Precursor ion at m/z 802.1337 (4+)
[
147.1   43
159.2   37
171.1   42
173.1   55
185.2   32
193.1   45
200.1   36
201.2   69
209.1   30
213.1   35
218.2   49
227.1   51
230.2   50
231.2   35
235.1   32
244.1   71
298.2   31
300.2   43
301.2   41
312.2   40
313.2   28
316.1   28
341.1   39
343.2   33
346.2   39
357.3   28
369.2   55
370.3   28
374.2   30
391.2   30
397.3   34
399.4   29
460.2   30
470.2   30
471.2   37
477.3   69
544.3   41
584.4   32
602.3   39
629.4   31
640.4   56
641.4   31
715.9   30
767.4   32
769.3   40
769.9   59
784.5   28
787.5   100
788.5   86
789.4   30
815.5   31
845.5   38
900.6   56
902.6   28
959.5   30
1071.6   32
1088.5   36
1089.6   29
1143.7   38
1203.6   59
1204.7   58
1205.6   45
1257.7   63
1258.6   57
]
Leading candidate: ALDELMDGDIIVFQKDDPENDSSELPTAK
Confidence in the match: 0.15
Close rivals: YGGFM(ox)KKMDELYPLEVEEEANGGE(cam)VLGK (0.10); YGGFMKKM(ox)DELYPLEVEEE(cam)ANGGEVLGK (0.05); YGGFMKKM(ox)DELYPLEVEEEANGGE(cam)VLGK (0.05)
Precursor neutral mass: 3204.506 Da
Ions assigned (top candidate): 147.1 y1, 218.2 y2, 209.1 y4^2, 185.2 b2, 300.2 b3, 902.6 b16^2, 399.4 y4-NH3

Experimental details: Proteolysis was carried out with trypsin. Peptide fragmentation: HCD. Fragment m/z values are accurate only to about 0.5.